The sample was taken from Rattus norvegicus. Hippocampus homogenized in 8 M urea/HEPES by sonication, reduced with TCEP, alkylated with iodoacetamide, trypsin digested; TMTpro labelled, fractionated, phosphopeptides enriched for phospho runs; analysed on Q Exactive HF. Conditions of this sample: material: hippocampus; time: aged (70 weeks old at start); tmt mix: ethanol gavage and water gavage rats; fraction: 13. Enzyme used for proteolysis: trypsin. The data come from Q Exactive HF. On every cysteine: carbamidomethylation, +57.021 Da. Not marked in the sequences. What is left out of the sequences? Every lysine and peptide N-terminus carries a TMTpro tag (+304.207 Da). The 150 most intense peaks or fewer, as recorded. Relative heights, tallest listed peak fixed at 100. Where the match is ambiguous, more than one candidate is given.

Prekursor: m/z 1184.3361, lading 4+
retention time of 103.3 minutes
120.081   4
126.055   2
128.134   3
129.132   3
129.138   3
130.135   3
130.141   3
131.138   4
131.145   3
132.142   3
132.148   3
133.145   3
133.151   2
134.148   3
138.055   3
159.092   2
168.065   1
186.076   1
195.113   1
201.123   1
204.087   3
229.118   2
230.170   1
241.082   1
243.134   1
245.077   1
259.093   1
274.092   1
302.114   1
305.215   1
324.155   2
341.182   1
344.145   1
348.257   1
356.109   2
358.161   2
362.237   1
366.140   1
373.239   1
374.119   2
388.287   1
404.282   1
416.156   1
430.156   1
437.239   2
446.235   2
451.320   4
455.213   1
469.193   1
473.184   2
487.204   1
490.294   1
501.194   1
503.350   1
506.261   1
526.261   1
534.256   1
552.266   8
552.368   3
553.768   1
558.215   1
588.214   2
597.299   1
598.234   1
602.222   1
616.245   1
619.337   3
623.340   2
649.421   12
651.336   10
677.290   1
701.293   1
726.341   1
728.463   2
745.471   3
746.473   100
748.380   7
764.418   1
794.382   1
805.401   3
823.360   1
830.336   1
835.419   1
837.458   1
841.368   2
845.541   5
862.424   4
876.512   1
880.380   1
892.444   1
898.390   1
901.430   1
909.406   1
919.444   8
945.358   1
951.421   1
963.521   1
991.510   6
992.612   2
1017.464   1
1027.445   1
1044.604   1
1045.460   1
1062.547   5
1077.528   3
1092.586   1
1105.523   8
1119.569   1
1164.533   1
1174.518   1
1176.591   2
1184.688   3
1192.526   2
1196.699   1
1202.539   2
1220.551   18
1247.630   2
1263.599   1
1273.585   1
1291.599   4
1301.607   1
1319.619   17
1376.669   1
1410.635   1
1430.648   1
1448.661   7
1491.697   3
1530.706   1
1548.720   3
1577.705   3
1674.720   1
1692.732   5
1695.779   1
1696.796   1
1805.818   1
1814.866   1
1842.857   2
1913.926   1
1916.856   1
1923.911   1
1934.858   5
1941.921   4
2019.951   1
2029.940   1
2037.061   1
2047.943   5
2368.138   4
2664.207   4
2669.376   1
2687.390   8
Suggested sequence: GQEEGGGWDVEEDLELPPELDVPSGVAGGAEDGFFVPPTK
Estimated confidence: 99%
Alternatives: -
Mods: only the fixed ones
Theoretical neutral mass: 4733.3158 Da
Error: -0.1 ppm
Bond coverage: 24 of 39
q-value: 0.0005
Taxon: Rattus norvegicus
Measured neutral mass: 4733.315 Da
Order not fixed by the main ion series: P17-V22, P23-D32, G33-F34
Matched peaks: y1 at 451.320, y2 at 552.368, y3 at 649.421, y4 at 746.473, y5 at 845.541, y6 at 992.612, y8 at 1196.699, y18 at 2037.061, y24 at 2687.390, b1 at 362.237, b2 at 490.294, b3 at 619.337, b4 at 748.380, b5 at 805.401, b6 at 862.424, b7 at 919.444, b8 at 1105.523, b9 at 1220.551, b10 at 1319.619, b11 at 1448.661, b12 at 1577.705, b13 at 1692.732, b14 at 1805.818, b15 at 1934.858, b16 at 2047.943, y4-H2O at 728.463, y24-H2O at 2669.376, b7-H2O at 901.430, b9-H2O at 1202.539, b10-H2O at 1301.607, b11-H2O at 1430.648, b13-H2O at 1674.720, b15-H2O at 1916.856, b16-H2O at 2029.940, a8 at 1077.528, a16 at 2019.951, int(PP) at 195.113, int(VE-CO) at 201.123, int(VE) at 229.118, int(EE-H2O) at 241.082, int(LE) at 243.134, int(ED) at 245.077, int(EE) at 259.093, int(WD) at 302.114, int(PPE) at 324.155, int(VPSG) at 341.182, int(DVE) at 344.145, int(EED-H2O) at 356.109, int(VEE) at 358.161, int(EED) at 374.119, int(GGWD) at 416.156, int(ELPP) at 437.239, int(PELD) at 455.213, int(EEDL) at 487.204, int(PPELD) at 552.266, int(PPELDV) at 651.336, imm F at 120.081, imm W at 159.092, intact tag at 305.215, tag reporter at 128.134, tag reporter at 129.132, tag reporter at 129.138, tag reporter at 130.135, tag reporter at 130.141, tag reporter at 131.138, tag reporter at 131.145, tag reporter at 132.142, tag reporter at 132.148, tag reporter at 133.145, tag reporter at 133.151, tag reporter at 134.148